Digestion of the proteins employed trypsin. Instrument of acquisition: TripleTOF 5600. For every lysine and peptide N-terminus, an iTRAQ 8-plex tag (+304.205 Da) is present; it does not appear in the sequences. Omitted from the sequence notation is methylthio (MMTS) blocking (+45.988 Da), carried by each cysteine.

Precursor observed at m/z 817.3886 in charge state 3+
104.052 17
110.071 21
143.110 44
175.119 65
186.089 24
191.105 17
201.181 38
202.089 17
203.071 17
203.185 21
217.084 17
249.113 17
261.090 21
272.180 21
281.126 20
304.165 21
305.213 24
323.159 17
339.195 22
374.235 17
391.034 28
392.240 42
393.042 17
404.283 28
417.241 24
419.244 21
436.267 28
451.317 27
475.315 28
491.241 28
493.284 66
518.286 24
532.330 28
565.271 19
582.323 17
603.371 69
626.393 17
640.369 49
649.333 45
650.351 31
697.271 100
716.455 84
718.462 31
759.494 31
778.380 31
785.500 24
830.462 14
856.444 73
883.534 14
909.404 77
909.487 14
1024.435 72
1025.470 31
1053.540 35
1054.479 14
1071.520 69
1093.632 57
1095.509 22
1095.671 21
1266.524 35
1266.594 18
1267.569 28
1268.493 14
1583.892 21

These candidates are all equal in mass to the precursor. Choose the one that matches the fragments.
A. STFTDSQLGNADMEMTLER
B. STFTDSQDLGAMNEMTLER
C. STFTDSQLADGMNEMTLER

A, sequence STFTDSQLGNADMEMTLER.

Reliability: 99%
Peak labels: y(1) = 175.119, y(2) = 304.165, y(3) = 417.241, y(4) = 518.286, y(5) = 649.333, y(6) = 778.380, y(7) = 909.404, y(8) = 1024.435, y(11) = 1266.524, b(1) = 392.240, b(2) = 493.284, b(3) = 640.369, b(5) = 856.444, b(7) = 1071.520, b(7)-NH3 = 1054.479, immonium M = 104.052